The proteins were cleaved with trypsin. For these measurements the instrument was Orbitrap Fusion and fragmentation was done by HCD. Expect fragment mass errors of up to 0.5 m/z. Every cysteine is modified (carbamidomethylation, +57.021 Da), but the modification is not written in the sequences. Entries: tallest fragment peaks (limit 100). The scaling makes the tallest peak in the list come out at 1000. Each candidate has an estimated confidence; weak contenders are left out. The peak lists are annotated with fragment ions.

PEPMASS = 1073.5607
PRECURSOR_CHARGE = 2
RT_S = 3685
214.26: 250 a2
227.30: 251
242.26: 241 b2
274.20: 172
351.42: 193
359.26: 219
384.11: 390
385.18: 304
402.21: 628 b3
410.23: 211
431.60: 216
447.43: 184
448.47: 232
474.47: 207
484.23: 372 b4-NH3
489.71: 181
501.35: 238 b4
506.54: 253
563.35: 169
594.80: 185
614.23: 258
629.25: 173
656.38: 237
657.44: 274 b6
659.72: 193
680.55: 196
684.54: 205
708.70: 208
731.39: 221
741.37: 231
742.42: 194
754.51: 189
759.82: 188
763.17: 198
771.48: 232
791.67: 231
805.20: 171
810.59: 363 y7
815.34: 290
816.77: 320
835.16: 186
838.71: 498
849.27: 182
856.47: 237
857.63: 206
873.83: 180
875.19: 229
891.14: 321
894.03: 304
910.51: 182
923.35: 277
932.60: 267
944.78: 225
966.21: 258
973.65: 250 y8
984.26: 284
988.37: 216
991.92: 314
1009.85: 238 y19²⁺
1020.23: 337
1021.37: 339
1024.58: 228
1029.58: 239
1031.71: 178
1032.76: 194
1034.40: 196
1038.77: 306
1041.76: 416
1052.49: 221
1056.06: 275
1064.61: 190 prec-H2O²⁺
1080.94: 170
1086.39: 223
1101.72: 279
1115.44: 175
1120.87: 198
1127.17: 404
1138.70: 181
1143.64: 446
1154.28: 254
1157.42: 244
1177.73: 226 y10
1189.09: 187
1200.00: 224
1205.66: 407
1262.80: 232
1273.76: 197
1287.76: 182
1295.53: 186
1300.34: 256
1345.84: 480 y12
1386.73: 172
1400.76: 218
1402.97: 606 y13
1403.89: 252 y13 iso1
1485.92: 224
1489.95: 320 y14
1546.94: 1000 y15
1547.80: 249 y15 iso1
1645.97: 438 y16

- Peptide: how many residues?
  20 residues long.

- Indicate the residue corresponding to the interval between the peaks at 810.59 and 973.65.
  For a gap of 163.06, the match is tyrosine (Y), with residue mass 163.06.

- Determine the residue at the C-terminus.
  It is lysine (K).

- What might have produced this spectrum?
  QICVVGSGPAGFYTAQHLLK
Estimated confidence: confident

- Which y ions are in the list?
  y7, y8, y10, y12, y13, y14, y15, y16 and y19.

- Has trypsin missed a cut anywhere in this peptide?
  No site was missed.